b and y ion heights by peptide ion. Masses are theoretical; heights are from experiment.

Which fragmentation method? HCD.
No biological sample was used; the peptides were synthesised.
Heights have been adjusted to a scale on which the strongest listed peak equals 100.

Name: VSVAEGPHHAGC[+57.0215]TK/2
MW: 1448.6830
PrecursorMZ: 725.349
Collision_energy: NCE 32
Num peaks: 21
147.113 12 y1
187.108 38 b2
248.160 26 y2
286.176 34 b3
357.213 17 b4
465.213 28 y4
482.725 27 y9^2
536.250 37 y5
547.246 21 y10^2
582.764 67 y11^2
632.299 64 y12^2
673.309 74 y6
675.815 71 y13^2
777.389 17 b8
810.368 21 y7
907.420 40 y8
964.442 100 y9
985.485 19 b10
1093.484 55 y10
1164.521 78 y11
1263.590 18 y12

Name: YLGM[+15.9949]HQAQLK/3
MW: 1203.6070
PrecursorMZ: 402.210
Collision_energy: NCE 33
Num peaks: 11
147.113 64 y1
260.197 34 y2
277.155 12 b2
362.709 96 y6^2
388.255 9 y3
436.226 21 y7^2
459.293 43 y4
464.737 100 y8^2
521.279 62 y9^2
587.351 45 y5
724.410 55 y6

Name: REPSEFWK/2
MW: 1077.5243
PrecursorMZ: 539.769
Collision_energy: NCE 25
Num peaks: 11
147.113 47 y1
286.151 7 b2
333.192 38 y2
466.717 8 b7^2
470.236 3 b4
480.261 22 y3
599.278 46 b5
746.347 100 b6
793.388 11 y6
922.430 3 y7
932.426 88 b7

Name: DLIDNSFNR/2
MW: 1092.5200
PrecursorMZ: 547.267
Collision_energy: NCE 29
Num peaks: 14
175.119 3 y1
229.118 52 b2
289.162 4 y2
319.156 1 y5^2
342.202 5 b3
433.212 6 y7^2
436.230 7 y3
457.229 1 b4
489.754 1 y8^2
523.262 11 y4
637.305 32 y5
658.304 1 b6
752.332 100 y6
865.416 55 y7

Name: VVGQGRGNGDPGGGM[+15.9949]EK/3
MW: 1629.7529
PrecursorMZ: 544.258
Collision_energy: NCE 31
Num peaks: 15
147.113 4 y1
199.144 24 b2
256.166 1 b3
276.155 1 y2
346.158 28 y7^2
470.733 3 b10^2
480.212 1 y4
537.234 3 y5
594.255 7 y6
624.275 7 y13^2
688.305 3 y14^2
691.308 46 y7
716.815 100 y15^2
766.350 15 y16^2
940.460 17 b10

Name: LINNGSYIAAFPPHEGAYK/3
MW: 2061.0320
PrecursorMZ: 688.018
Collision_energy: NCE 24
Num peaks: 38
147.113 2 y1
227.175 37 b2
310.176 2 y2
341.218 9 b3
352.672 2 y6^2
401.198 2 y7^2
438.235 6 y4
449.725 52 y8^2
455.261 4 b4
512.283 2 b5
523.259 9 y9^2
558.777 3 y10^2
567.277 2 y5
594.296 10 y11^2
599.315 1 b6
650.838 8 y12^2
704.336 5 y6
732.370 6 y13^2
762.378 4 b7
775.886 8 y14^2
801.389 15 y7
804.396 20 y15^2
841.420 1 b16^2
861.418 17 y16^2
875.462 3 b8
898.442 95 y8
918.439 100 y17^2
946.499 4 b9
958.471 1 b18^2
974.981 7 y18^2
1017.536 8 b10
1045.510 20 y9
1116.547 14 y10
1164.605 2 b11
1187.584 19 y11
1300.668 6 y12
1463.732 2 y13
1550.764 1 y14

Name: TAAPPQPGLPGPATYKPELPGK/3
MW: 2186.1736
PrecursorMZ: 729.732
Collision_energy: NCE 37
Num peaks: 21
147.113 16 y1
173.092 36 b2
204.134 19 y2
244.129 12 b3
301.187 100 y3
341.182 4 b4
414.271 11 y4
516.790 3 y9^2
566.293 5 b6
600.835 8 y11^2
629.346 7 y12^2
640.366 42 y6
677.872 28 y13^2
768.461 11 y7
811.451 16 y16^2
931.525 7 y8
1032.572 7 y9
1103.609 4 y10
1257.684 6 y12
1354.737 20 y13
1621.895 5 y16

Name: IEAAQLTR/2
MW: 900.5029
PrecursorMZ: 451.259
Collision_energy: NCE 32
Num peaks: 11
175.119 15 y1
243.134 31 b2
276.167 5 y2
294.677 1 y5^2
314.171 6 b3
389.251 8 y3
513.267 1 b5
517.309 12 y4
588.346 20 y5
659.383 100 y6
788.426 39 y7

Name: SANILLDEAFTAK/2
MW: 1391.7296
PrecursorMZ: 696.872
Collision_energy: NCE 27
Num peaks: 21
147.113 2 y1
159.076 10 b2
218.150 4 y2
273.119 58 b3
319.198 11 y3
386.203 40 b4
466.266 9 y4
499.287 17 b5
504.274 1 y9^2
537.303 7 y5
612.372 5 b6
666.346 12 y6
727.398 1 b7
781.373 44 y7
856.441 1 b8
894.457 88 y8
927.478 1 b9
1007.541 100 y9
1074.547 1 b10
1120.625 15 y10
1234.668 6 y11

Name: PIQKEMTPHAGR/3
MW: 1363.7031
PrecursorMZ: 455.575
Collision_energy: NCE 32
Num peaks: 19
175.119 100 y1
211.144 19 b2
220.622 10 y4^2
232.140 8 y2
269.148 24 y5^2
303.178 33 y3
339.203 12 b3
364.194 7 b6^2
414.718 10 b7^2
440.236 32 y4
513.761 35 y9^2
537.289 95 y5
577.790 6 y10^2
596.340 7 b5
638.337 21 y6
727.381 9 b6
769.377 32 y7
898.420 36 y8
1026.515 9 y9

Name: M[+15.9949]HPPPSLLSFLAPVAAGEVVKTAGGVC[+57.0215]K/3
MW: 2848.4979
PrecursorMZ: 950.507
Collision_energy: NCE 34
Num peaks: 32
147.113 31 y1
285.102 100 b2
307.143 57 y2
382.154 14 b3
445.234 23 b8^2
488.750 36 b9^2
520.255 35 y5
562.284 22 b10^2
591.292 18 y6
602.821 21 y12^2
618.826 17 b11^2
673.858 24 y14^2
692.340 46 y7
723.393 12 y15^2
771.919 72 y16^2
776.376 23 b7
807.438 18 y17^2
820.435 57 y8
823.442 19 b16^2
889.460 17 b8
919.503 53 y9
976.492 29 b9
1018.571 16 y10
1123.560 26 b10
1204.635 40 y12
1234.683 19 y25^2
1236.645 25 b11
1275.673 53 y13
1283.209 30 y26^2
1307.682 39 b12
1346.710 27 y14
1542.831 76 y16